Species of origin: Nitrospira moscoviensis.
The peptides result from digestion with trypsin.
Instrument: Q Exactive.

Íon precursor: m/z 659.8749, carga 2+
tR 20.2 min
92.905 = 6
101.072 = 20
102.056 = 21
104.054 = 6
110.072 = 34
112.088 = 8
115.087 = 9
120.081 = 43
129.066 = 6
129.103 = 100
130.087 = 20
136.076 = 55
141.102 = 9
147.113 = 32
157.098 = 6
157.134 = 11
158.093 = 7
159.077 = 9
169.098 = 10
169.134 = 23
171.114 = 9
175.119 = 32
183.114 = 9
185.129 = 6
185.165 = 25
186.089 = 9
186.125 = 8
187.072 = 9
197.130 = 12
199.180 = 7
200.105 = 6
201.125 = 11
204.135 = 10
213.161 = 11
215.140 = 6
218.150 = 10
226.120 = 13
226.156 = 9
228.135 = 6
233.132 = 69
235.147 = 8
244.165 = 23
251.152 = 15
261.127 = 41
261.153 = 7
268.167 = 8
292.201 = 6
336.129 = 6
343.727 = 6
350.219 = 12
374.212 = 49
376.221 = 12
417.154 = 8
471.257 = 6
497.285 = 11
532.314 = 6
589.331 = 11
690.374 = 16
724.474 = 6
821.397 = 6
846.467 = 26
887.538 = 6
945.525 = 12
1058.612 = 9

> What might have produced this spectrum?
M[+15.9949]ILVGVTGGVATGK (confidence 0.99)

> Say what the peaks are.
m/z 129.10: y1-H2O
m/z 233.13: a2
m/z 374.21: b3
m/z 261.13: b2
m/z 147.11: y1
m/z 846.47: y10
m/z 130.09: y1-NH3
m/z 690.37: y8
m/z 945.53: y11
m/z 376.22: y4
m/z 197.13: b2-CH4SO
m/z 589.33: y7
m/z 204.14: y2
m/z 1058.61: y12
m/z 186.13: y2-H2O
m/z 228.14: int. GVA
m/z 104.05: M immonium
m/z 532.31: y6

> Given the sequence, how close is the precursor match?
The mass error is +2.0 ppm, as the calculated m/z is 659.8736.

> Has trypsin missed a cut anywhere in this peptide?
None present.